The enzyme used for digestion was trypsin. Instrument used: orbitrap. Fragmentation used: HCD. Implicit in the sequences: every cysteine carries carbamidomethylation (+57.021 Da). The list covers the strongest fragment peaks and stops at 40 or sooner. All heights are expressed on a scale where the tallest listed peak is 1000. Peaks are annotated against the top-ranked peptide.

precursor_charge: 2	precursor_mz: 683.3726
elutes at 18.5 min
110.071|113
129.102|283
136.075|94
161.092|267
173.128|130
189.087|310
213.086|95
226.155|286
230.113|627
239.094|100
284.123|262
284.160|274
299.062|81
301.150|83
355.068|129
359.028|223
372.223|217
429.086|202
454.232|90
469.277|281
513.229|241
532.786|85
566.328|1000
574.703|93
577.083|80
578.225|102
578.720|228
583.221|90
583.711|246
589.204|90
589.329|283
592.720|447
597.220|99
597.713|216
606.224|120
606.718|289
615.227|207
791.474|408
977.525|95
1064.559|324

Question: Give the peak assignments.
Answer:
- 372.223: y3+ +PQK
- 469.277: y4+ +P
- 566.328: y5+ +P
- 791.474: y7+ +PK
- 977.525: y9+ +GE
- 1064.559: y10+ +S
- 532.786: y10++
- 589.329: y11++ +L
- 189.087: b2+ +TS
- 129.102: y1-H2O+
- 284.160: b3-H2O+
- 161.092: a2+
- 284.123: internal-GEP

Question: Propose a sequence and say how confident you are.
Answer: TSLSGEPKPPPQK [very strong, 99%]

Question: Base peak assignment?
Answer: m/z 566.328 is labelled y5+, which refers to the last 5 residues (PPPQK), charge 1+.

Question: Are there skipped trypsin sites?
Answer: No missed cleavages.

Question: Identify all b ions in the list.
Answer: b2.

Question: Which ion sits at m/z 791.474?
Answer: It is y7+ at m/z 791.474: the last 7 residues (PKPPPQK), charge 1+.